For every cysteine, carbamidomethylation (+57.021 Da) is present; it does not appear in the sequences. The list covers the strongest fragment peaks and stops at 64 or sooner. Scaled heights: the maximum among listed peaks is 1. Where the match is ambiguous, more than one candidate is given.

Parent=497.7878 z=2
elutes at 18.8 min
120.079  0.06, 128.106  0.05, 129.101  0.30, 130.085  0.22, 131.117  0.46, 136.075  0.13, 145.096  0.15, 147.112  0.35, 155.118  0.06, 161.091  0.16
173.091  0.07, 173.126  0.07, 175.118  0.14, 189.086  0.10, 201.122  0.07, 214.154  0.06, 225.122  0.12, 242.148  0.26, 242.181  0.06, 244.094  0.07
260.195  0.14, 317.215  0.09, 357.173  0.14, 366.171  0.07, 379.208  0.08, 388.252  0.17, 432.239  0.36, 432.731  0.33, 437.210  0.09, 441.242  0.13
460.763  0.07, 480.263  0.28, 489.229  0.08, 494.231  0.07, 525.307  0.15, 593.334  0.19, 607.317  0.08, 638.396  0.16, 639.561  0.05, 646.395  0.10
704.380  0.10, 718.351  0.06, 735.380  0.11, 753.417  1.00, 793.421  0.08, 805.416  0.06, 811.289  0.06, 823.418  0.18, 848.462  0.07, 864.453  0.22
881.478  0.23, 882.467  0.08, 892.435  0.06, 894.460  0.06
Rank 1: LQDLHAGLK [very high]
Calculated monoisotopic mass: 993.5607 Da
Intensity explained: 61%
Cleavages seen: 8 of 8
Neutral mass: 993.561 Da
Fragment ions:
mz,ion
147.11,y1
260.20,y2
317.22,y3
388.25,y4
525.31,y5
638.40,y6
753.42,y7
881.48,y8
441.24,y8++
242.15,b2
357.17,b3
607.32,b5
735.38,b7
848.46,b8
129.10,y1-H2O
130.09,y1-NH3
864.45,y8-NH3
432.24,y8-H2O++
432.73,y8-NH3++
225.12,b2-NH3
718.35,b7-NH3
214.15,a2
379.21,internal LHAG
437.21,internal DLHA
494.23,internal QDLH

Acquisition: Cleavage enzyme: trypsin. These are HCD spectra acquired on Orbitrap Exploris 480.